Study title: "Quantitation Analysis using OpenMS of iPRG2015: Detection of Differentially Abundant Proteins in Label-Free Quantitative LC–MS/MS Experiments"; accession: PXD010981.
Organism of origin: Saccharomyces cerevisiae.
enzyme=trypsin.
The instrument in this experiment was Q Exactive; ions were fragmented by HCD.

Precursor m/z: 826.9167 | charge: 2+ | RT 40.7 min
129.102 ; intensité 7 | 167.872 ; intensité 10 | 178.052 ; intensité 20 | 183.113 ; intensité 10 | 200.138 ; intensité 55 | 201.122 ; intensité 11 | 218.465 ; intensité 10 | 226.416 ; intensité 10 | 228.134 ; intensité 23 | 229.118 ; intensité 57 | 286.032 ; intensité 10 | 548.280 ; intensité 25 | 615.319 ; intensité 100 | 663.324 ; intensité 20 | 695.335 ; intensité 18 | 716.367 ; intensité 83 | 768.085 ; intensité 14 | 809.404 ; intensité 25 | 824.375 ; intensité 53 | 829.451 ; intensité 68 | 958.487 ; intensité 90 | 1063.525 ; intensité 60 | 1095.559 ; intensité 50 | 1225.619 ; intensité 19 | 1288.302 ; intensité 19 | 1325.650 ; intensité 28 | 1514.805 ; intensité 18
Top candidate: VEVTEHELTPSQQR
Conf.: 99%
Lower-ranked matches: nothing close
Monoisotopic mass: 1651.8166 Da | Error: +1.4 ppm | Share of listed intensity explained: 66% | Backbone bonds with an ion: 7 of 13
Peak annotations: 201.122 a2; 229.118 b2; 548.280 y9^2; 615.319 y5; 663.324 y11^2; 695.335 b6; 716.367 y6; 824.375 b7; 829.451 y7; 958.487 y8; 1095.559 y9; 1325.650 y11